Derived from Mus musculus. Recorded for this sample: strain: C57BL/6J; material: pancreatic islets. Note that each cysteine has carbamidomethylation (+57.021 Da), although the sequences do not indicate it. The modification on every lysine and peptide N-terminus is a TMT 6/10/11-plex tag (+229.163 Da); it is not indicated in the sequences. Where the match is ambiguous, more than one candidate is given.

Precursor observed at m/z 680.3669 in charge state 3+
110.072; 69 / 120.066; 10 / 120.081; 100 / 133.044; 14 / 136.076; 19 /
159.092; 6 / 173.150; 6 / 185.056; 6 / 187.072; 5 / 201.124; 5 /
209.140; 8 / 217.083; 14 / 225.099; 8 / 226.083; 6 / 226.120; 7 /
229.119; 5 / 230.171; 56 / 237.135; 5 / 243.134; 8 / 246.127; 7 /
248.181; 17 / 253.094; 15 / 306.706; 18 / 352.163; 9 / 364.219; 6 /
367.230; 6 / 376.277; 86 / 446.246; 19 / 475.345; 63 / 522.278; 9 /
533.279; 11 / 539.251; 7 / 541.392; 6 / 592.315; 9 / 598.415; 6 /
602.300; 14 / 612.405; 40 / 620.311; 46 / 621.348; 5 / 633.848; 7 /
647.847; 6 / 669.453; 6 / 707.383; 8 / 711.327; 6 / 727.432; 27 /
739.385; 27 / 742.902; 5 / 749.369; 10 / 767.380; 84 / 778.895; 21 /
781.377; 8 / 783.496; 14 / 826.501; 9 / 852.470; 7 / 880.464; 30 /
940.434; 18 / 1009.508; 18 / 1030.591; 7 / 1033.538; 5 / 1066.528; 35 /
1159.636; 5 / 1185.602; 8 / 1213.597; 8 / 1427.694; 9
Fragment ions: 376.277 [y1] | 475.345 [y2] | 612.405 [y3] | 306.706 [y3++] | 727.432 [y4] | 364.219 [y4++] | 826.501 [y5] | 1030.591 [y7] | 1159.636 [y8] | 446.246 [b2] | 533.279 [b3] | 620.311 [b4] | 767.380 [b5] | 880.464 [b6] | 1009.508 [b7] | 1066.528 [b8] | 1213.597 [b9] | 1427.694 [b11] | 602.300 [b4-H2O] | 749.369 [b5-H2O] | 592.315 [a4] | 739.385 [a5] | 852.470 [a6] | 1185.602 [a9] | 187.072 [int. Q(deam)G] | 209.140 [int. HV-CO] | 225.099 [int. DH-CO] | 237.135 [int. HV] | 243.134 [int. IQ(deam)] | 253.094 [int. DH] | 352.163 [int. VDH] | 110.072 [imm. H] | 120.081 [imm. F] | 230.171 [cleaved tag]
Ranking:
1) TN(deam)SSFIQ(deam)GFVDHVK, probability 99%
PTMs: deamidation on N2 and deamidation on Q7; From protein: Prosaposin (Psap, Q61207); Residues: 213-226; Protein's organism: Mus musculus; Observed mass: 2038.079 Da